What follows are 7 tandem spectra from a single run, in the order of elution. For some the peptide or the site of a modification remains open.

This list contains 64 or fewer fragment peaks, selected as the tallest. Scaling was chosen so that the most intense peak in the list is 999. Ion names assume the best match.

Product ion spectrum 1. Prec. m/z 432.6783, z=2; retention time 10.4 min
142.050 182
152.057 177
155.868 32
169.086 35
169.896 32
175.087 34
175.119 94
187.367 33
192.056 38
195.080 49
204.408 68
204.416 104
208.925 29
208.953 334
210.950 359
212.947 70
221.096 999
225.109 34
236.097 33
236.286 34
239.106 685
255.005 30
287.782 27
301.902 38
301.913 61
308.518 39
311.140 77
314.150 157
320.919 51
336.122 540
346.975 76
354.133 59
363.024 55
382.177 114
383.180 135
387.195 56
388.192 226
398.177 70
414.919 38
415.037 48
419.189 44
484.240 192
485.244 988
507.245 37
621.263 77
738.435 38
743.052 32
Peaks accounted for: nothing assigned
Proposed sequence: no confident match

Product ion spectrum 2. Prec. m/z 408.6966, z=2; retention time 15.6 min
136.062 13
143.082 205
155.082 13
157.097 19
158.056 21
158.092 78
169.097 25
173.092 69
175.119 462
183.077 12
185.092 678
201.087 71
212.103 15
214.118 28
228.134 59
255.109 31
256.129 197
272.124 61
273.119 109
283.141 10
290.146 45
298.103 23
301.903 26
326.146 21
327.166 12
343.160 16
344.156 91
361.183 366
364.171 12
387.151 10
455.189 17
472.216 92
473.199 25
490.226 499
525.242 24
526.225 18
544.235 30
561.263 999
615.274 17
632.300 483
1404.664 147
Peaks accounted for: {"internal AA": 143.082, "a2": 157.097, "y1-NH3": 158.092, "internal AP": 169.097, "y1": 175.119, "b2": 185.092, "a3": 228.134, "b3": 256.129, "internal PSS": 272.124, "y2-NH3": 273.119, "y2": 290.146, "internal AAPS": 327.166, "internal APSS": 343.160, "internal PSSD": 387.151, "y5-NH3": 544.235, "y5": 561.263, "y6-NH3": 615.274, "y6": 632.300}
Proposed sequence: (+42.01)-AAAPSSDR (confidence 0.60); alternatively other (confidence 0.40)

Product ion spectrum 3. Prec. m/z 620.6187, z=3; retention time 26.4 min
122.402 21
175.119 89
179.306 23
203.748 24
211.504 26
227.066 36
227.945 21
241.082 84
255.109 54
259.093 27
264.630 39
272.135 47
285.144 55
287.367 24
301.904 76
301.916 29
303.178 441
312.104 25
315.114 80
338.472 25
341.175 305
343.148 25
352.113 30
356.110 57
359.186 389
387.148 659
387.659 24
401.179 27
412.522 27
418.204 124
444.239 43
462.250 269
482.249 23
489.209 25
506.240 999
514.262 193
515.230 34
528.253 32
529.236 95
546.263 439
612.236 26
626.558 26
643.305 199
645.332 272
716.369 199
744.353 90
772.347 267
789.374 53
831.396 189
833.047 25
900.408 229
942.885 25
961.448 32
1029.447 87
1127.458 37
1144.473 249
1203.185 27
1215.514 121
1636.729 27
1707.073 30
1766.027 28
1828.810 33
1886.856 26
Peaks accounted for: nothing assigned
Proposed sequence: no confident match

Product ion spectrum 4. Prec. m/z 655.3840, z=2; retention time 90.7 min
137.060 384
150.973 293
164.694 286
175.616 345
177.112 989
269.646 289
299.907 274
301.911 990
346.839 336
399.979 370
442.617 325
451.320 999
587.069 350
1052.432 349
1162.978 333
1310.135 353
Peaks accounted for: nothing assigned
Proposed sequence: no confident match

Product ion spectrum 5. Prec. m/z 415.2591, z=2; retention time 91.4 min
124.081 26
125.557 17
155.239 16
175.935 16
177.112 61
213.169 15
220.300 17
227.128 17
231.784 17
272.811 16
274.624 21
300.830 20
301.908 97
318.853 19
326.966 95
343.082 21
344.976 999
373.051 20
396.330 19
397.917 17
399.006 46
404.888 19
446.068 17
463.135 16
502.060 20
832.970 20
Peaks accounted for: nothing assigned
Proposed sequence: no reliable match

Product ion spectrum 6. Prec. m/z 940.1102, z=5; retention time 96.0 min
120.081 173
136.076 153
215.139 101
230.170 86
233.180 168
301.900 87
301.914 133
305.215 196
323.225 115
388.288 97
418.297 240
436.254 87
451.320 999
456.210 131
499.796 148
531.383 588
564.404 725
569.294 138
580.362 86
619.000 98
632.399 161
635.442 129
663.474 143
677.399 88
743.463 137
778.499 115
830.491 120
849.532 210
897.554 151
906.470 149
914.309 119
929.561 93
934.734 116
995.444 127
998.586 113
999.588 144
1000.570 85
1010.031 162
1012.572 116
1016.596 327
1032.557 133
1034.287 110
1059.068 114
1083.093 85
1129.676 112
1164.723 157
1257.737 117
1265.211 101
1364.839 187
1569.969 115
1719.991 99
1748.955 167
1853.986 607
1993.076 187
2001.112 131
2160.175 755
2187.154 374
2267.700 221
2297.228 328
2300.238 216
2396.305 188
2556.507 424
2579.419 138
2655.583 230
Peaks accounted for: nothing assigned
Proposed sequence: no peptide assigned

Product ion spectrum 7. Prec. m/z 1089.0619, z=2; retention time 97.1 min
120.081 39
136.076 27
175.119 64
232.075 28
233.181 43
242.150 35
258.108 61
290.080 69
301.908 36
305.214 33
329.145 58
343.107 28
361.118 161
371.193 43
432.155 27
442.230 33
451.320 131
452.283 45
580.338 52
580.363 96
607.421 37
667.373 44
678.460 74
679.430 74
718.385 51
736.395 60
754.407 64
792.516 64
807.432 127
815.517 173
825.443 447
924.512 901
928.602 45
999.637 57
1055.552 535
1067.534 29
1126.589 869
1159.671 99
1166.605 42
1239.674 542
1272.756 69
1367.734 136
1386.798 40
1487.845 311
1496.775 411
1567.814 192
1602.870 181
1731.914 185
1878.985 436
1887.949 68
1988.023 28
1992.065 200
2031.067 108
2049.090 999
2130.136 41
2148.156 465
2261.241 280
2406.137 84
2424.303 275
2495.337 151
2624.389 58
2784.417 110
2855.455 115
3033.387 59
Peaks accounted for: nothing assigned
Proposed sequence: unidentified

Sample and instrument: Samples were multiplexed with TMT labelling, so each run holds several conditions. Sample conditions: organism: Homo sapiens; strain: H1299; material: cells. enzyme=trypsin. Data acquired on Q Exactive HF-X.